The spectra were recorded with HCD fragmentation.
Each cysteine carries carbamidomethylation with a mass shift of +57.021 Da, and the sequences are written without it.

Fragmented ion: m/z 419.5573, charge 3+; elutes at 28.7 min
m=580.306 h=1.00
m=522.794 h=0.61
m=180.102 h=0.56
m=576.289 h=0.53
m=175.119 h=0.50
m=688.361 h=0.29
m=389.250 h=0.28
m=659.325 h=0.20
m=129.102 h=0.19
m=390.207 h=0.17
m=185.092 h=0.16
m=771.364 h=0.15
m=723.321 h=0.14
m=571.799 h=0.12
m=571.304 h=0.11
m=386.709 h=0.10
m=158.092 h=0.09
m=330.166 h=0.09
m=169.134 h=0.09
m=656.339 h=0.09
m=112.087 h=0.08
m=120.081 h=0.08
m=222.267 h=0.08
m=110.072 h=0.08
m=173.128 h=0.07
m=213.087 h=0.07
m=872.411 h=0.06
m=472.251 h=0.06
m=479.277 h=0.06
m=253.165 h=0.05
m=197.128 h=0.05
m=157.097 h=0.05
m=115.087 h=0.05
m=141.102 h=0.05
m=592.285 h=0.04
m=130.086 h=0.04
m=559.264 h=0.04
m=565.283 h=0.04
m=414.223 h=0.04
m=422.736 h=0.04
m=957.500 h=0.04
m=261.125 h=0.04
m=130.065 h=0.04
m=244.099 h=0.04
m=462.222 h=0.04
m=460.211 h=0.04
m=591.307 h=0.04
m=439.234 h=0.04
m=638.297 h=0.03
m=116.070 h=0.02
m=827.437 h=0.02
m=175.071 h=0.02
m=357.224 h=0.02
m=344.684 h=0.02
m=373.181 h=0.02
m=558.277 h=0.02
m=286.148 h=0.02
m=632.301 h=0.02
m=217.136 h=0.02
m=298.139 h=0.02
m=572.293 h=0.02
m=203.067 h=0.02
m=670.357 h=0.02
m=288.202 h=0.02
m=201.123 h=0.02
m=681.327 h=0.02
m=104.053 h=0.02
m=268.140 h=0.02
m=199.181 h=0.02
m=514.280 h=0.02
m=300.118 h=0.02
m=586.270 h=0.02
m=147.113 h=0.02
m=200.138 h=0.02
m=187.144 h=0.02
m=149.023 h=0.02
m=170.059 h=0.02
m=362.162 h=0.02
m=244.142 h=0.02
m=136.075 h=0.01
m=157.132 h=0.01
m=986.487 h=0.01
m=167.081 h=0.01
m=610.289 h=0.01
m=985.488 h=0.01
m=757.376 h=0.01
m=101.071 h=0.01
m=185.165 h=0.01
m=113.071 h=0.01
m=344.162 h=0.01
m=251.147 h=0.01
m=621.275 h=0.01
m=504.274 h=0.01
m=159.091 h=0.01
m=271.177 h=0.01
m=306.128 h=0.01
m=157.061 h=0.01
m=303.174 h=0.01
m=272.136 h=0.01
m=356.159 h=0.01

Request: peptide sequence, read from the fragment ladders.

Precursor record: m/z 419.5573 | charge 3+ | neutral mass 1255.650 Da.

The y ions, taken from the C-terminus, build up from water plus a proton (19.018):
y1 175.119: +156.101 = R
y2 288.202: +113.083 = L/I
y3 389.250: +101.048 = T
y4 504.274: +115.024 = D
y5 591.307: +87.033 = S
y6 688.361: +97.054 = P
From the last y ion up to MH+: 568.30 = an open gap

Reading the b ions from the N-terminus, with a proton (1.007) as the start:
b2 213.087: +212.080 = perhaps D + P (order unknown)
b3 300.118: +87.031 = S

The complement of y 688.361 lies 269.19 from b 300.118: perhaps L/I + R (order unknown)

Partial sequence: [gap 212.080]S[gap 269.19]PSDTLR. L stands for leucine or isoleucine, which have the same mass.

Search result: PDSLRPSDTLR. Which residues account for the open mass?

212.080: PD, 212.080 by calculation
269.19: LR, 269.185 by calculation
Whole peptide: calculated 1255.652 Da, measured 1255.650.

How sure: very strong, 99%
Fragment ions:
ion	m/z
imm. R-17	112.087
y1-17	158.092
SL-28 internal	173.128
DS-28 internal	175.071
y1	175.119
a2	185.092
SL internal	201.123
DS internal	203.067
b2	213.087
y2-17	271.177
y2	288.202
b3	300.118
DTL internal	330.166
y6(2+)	344.684
SLR internal	357.224
y3	389.250
y7-17(2+)	414.223
y7(2+)	422.736
DSLR internal	472.251
y8(2+)	479.277
y4	504.274
y9-17(2+)	514.280
y9(2+)	522.794
y10-18(2+)	571.304
y10-17(2+)	571.799
y10(2+)	580.306
y5	591.307
y6-18	670.357
y6	688.361
y7-17	827.437